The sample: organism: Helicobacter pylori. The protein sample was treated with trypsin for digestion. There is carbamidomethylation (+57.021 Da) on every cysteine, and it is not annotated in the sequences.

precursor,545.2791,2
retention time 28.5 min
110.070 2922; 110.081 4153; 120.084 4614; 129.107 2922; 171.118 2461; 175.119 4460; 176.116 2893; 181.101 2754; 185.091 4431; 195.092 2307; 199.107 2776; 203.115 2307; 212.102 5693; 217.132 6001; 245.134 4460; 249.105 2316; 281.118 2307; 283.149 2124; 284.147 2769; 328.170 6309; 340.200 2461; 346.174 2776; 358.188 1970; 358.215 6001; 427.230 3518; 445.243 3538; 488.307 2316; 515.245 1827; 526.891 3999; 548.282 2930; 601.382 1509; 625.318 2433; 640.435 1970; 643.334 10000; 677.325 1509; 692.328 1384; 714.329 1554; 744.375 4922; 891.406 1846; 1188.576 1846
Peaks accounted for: 643.334 -> y6 | 328.170 -> b3-18 | 358.215 -> y3 | 744.375 -> y7 | 120.084 -> imm. F | 445.243 -> y4 | 427.230 -> y4-18 | 199.107 -> b2 | 346.174 -> b3 | 625.318 -> y6-18 | 714.329 -> b7-18
Peptide candidates:
  TPFTPTSPNK, probability 98%
Modifications: none
Chemical formula: C49H76N12O16
Theoretical neutral mass: 1088.5502 Da
Intensity explained: 37%
Backbone bonds with an ion: 5 of 9
Protein: Phosphatidate cytidylyltransferase (cdsA, O25004)
Location: 153-162
Measured neutral mass: 1088.544 Da
Order not shown by the fragments: T1-P2, P5-T6, P8-K10